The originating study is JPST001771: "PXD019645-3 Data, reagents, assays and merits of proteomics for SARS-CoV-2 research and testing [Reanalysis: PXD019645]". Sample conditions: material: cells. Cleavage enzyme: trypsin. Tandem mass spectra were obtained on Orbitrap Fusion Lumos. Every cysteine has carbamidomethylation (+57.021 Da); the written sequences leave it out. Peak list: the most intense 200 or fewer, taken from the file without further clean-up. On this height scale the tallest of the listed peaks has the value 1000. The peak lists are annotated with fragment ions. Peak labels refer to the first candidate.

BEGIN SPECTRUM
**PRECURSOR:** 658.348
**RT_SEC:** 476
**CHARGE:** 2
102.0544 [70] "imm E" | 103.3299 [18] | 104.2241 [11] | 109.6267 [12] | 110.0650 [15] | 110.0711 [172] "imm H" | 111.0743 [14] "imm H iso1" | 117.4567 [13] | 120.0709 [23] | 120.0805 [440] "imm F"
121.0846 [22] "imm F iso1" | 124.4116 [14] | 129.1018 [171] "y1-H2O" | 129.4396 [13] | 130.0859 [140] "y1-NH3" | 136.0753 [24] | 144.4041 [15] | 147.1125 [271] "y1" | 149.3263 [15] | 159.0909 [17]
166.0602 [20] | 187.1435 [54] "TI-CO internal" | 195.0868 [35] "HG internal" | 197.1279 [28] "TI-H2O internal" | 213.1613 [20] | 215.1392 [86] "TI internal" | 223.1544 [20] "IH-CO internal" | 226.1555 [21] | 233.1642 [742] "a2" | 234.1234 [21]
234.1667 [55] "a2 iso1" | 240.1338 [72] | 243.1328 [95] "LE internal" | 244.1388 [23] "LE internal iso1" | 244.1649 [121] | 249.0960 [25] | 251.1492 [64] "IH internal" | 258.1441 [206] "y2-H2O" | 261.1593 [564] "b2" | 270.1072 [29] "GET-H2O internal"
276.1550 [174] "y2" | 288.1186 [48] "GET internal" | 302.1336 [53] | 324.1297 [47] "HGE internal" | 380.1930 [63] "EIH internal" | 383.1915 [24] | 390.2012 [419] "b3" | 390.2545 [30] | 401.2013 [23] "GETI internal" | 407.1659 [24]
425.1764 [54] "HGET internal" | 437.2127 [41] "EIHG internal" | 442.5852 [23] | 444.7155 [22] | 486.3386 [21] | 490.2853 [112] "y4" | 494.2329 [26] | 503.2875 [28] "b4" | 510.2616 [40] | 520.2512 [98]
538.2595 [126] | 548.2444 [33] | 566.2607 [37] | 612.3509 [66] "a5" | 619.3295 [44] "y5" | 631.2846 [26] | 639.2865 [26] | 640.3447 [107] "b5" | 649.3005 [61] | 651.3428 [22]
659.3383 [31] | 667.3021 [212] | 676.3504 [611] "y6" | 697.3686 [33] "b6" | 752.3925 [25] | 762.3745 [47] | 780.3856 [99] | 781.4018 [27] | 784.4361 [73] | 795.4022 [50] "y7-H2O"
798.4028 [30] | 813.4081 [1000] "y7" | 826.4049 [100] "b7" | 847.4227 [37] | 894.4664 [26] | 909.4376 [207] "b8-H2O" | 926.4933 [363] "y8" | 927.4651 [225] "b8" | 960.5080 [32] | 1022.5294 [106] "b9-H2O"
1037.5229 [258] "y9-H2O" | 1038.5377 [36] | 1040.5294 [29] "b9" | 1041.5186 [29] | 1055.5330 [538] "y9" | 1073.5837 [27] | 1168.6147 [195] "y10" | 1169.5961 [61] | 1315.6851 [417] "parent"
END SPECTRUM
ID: FLEIHGETIEK, probability 50%; or FLEIHGETLEK, probability 50%
Mass alone cannot separate the I and L versions.